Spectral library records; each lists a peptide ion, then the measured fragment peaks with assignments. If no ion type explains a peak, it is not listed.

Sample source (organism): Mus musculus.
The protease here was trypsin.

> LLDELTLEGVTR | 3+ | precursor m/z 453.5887
102.06	25	imm. E
112.09	4	imm. R-NH3
158.09	8	y1-NH3
175.12	87	y1
199.18	26	a2
227.18	12	b2
259.14	15	y2-NH3
276.17	25	y2
326.17	6	internal-ELT-H2O
342.20	10	b3
344.18	4	internal-ELT
358.16	21	internal-LDE
358.21	7	y3-NH3
375.24	10	y3
432.26	100	y4
443.25	6	a4
459.21	6	internal-DELT
471.24	20	b4
543.29	19	y5-H2O
561.30	82	y5
584.33	4	b5
667.37	12	b6-H2O
674.38	24	y6
685.38	6	b6
775.43	12	y7
Estimated confidence: secure, 99%

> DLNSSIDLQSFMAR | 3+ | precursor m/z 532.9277
101.07	13	imm. Q
104.05	3	imm. M
120.08	33	imm. F
157.06	4	internal-SS-H2O
158.09	4	y1-NH3
174.09	6	internal-NS-CO
175.07	4	internal-SS
175.12	21	y1
201.12	100	a2
202.08	13	internal-NS
207.11	9	internal-SF-CO
229.12	29	b2
235.11	7	internal-SF
242.15	5	internal-LQ
246.16	15	y2
316.15	5	internal-SID
325.15	3	b3-H2O
343.16	11	b3
357.18	5	internal-DLQ
360.17	7	y3-NH3
361.17	8	y6-H2O 2+
377.20	20	y3
403.18	4	internal-SSID
412.18	3	b4-H2O
430.20	3	b4
499.21	13	b5-H2O
500.20	5	b5-NH3
517.23	9	b5
524.26	27	y4
611.30	86	y5
630.31	3	b6
721.35	5	y6-H2O
722.33	23	y6-NH3
727.32	4	b7-H2O
739.35	28	y6
745.33	5	b7
852.43	12	y7
949.45	4	y8-H2O
950.43	5	y8-NH3
967.47	16	y8
1080.55	4	y9
Estimated confidence: secure, 99%

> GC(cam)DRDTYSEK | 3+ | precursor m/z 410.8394
101.11	4	imm. K
102.06	23	imm. E
129.10	100	y1-H2O
130.09	39	y1-NH3
136.08	46	imm. Y
147.11	68	y1
173.09	12	y3-H2O 2+
190.06	8	a2
218.06	9	b2
258.14	16	y2-H2O
276.16	10	y2
345.18	6	y3-H2O
363.19	39	y3
391.83	8	y9 3+
449.72	17	y7 2+
498.23	9	y8-H2O 2+
507.23	63	y8 2+
526.25	14	y4
587.24	9	y9 2+
687.25	5	b6-H2O
705.26	9	b6
Estimated confidence: secure, 99%